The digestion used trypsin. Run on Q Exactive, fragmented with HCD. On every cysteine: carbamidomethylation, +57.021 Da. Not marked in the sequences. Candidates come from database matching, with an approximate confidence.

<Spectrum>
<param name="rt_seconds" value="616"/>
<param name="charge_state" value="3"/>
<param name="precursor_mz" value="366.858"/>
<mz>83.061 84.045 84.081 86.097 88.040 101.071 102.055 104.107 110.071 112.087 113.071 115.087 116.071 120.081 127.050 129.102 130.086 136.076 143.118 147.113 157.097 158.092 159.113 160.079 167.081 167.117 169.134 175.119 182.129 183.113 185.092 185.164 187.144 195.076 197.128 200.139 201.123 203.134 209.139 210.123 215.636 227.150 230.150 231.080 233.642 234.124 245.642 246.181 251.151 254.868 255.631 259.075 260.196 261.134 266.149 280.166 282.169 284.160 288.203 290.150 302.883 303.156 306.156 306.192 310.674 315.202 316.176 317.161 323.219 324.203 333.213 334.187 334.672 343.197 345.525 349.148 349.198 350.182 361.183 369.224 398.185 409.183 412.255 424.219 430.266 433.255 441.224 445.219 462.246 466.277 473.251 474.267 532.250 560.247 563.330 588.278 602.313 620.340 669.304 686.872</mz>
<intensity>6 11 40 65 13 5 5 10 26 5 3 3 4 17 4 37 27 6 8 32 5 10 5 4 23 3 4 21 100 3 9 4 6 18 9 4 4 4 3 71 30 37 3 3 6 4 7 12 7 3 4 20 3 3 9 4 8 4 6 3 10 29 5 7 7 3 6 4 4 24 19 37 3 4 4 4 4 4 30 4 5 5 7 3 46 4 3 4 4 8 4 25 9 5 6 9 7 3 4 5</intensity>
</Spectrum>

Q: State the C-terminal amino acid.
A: K, lysine.

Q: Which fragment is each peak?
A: y1+ 147.11, y2+ 246.18, y3+ 333.21, y4+ 430.27, y4++ 215.64, y6+ 602.31, b3+ 398.19, b6+ 669.30, y1-H2O+ 129.10, y1-NH3+ 130.09, y3-H2O+ 315.20, y4-H2O+ 412.26, b2-CH4SO+ 197.13, b3-CH4SO+ 334.19, b4-CH4SO+ 433.26, prec-CH4SO+++ 345.53, prec-NH3+++ 361.18, internal PSV-H2O 266.15, internal PSV 284.16, internal HVGD 409.18, imm(K-NH3) 84.08, imm(L/I) 86.10, imm(D) 88.04, imm(H) 110.07

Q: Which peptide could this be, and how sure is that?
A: M[+15.9949]LHVGDPSVK [0.99]

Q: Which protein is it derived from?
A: Plakophilin-2 (Pkp2, Q9CQ73), residues 651 to 660.

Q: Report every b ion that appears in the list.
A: b3 and b6.

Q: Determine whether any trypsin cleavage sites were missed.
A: The peptide contains none.

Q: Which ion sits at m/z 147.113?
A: The peak at m/z 147.113 belongs to y1+, i.e. the last residue (K), charge 1+.